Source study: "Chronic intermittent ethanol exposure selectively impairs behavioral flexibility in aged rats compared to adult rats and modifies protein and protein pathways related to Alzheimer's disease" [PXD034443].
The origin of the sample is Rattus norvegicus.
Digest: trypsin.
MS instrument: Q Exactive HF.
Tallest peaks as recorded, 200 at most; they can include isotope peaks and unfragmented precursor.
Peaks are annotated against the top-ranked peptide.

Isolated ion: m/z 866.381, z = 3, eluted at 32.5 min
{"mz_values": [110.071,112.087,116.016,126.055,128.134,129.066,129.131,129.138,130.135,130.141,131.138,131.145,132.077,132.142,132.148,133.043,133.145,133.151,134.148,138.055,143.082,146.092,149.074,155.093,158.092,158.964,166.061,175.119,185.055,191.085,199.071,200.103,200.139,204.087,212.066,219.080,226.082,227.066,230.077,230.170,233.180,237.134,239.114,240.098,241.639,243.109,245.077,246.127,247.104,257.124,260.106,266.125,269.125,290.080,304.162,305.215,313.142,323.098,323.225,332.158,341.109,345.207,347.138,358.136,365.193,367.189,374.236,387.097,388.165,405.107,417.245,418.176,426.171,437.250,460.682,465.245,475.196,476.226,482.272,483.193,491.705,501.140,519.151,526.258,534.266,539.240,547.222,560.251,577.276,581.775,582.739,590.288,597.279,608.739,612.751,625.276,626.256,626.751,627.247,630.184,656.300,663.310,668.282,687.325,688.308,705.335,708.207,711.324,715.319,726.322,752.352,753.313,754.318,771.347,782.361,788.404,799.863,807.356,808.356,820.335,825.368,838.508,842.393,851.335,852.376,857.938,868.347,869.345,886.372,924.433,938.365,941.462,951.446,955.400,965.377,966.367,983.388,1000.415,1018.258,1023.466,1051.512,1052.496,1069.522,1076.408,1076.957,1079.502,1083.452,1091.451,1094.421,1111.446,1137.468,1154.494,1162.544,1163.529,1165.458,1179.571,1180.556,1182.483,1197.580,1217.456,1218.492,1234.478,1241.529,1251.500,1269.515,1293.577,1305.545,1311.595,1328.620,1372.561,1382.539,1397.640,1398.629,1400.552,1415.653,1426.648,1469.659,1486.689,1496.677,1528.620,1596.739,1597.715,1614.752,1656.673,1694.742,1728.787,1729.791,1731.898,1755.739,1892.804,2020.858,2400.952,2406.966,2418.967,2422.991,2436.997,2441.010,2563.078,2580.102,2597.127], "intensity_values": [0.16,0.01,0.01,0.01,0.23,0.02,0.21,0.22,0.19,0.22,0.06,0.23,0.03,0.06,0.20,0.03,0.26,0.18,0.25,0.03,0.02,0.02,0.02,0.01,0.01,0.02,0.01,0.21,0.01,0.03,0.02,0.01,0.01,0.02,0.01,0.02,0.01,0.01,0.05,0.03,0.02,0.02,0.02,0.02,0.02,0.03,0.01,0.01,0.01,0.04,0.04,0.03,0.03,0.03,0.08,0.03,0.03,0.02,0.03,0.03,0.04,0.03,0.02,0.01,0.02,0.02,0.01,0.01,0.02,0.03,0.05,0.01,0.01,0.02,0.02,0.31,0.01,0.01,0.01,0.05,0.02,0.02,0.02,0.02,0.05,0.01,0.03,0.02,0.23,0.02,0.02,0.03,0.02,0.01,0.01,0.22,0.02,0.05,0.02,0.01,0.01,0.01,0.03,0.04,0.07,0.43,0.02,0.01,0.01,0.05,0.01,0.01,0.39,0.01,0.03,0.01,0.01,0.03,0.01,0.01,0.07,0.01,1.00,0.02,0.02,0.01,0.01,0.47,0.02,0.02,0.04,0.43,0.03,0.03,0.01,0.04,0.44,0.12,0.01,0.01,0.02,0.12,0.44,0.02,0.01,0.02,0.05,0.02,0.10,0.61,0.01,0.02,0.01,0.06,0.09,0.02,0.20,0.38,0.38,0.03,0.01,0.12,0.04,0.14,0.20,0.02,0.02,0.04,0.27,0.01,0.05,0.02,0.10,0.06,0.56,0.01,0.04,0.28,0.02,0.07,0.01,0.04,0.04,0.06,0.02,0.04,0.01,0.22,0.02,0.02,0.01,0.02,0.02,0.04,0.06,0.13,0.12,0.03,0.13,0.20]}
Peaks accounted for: 110.071 imm(H); 112.087 imm(R-17); 128.134 reporter ion; 129.131 reporter ion; 129.138 reporter ion; 130.135 reporter ion; 130.141 reporter ion; 131.138 reporter ion; 131.145 reporter ion; 132.142 reporter ion; 132.148 reporter ion; 133.043 imm(C(cam)); 133.145 reporter ion; 133.151 reporter ion; 134.148 reporter ion; 158.092 y(1)-17; 175.119 y(1); 191.085 SM-28 internal; 200.103 QA internal; 219.080 SM internal; 227.066 ED-18 internal; 230.077 DN internal; 237.134 VH internal; 243.109 NQ internal; 245.077 ED internal; 257.124 QQ internal; 260.106 MQ internal; 266.125 HQ internal; 290.080 C[Carbamidomethyl]E internal; 304.162 y(2); 305.215 cleaved tag; 347.138 SMQ internal; 358.136 DNQ internal; 365.193 QVH internal; 387.097 C[Carbamidomethyl]ED-18 internal; 388.165 MQQ internal; 405.107 C[Carbamidomethyl]ED internal; 417.245 y(3); 418.176 QASM internal; 437.250 a(1); 465.245 b(1); 475.196 SMQQ internal; 519.151 C[Carbamidomethyl]EDN internal; 526.258 y(8)-18(2+); 539.240 HQC[Carbamidomethyl]I internal; 560.251 y(4)-17; 577.276 y(4); 590.288 y(9)-18(2+); 597.279 a(2); 625.276 b(2); 656.300 y(10)-17(2+); 687.325 y(5)-18; 688.308 y(5)-17; 705.335 y(5); 726.322 a(3); 754.318 b(3); 825.368 y(6)-17; 842.393 y(6); 851.335 b(4)-18; 869.345 b(4); 924.433 y(7)-17; 941.462 y(7); 965.377 b(5)-18; 966.367 b(5)-17; 983.388 b(5); 1051.512 y(8)-18; 1052.496 y(8)-17; 1069.522 y(8); 1083.452 a(6); 1094.421 b(6)-17; 1111.446 b(6); 1154.494 a(7); 1165.458 b(7)-17; 1179.571 y(9)-18; 1180.556 y(9)-17; 1182.483 b(7); 1197.580 y(9); 1241.529 a(8); 1251.500 b(8)-18; 1269.515 b(8); 1311.595 y(10)-17; 1328.620 y(10); 1372.561 a(9); 1382.539 b(9)-18; 1397.640 y(11)-18; 1398.629 y(11)-17; 1400.552 b(9); 1415.653 y(11); 1469.659 y(12)-17; 1486.689 y(12); 1528.620 b(10); 1596.739 y(13)-18; 1597.715 y(13)-17; 1614.752 y(13); 1656.673 b(11); 1728.787 y(14); 1729.791 y(14)+i; 1755.739 b(12); 1892.804 b(13); 2020.858 b(14); 2597.127 p
Interpretation: [TMTpro]-C[Carbamidomethyl]C[Carbamidomethyl]EDNQASMQQVHQC[Carbamidomethyl]IER
Assignment confidence: secure
Next best: none
Modified residues: a TMTpro tag on the N-terminus, carbamidomethylation on C1, carbamidomethylation on C2 and carbamidomethylation on C15 | Calculated monoisotopic mass: 2596.1212 Da | Cleavages seen: 17 of 17 | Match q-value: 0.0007 | Source protein: Protein FAM136A (Fam136a, B0BN94) | Location: 39-56 | Taxon: Rattus norvegicus | Neutral mass: 2596.121 Da | Specificity: one end was not made by the enzyme | Order not shown by the fragments: none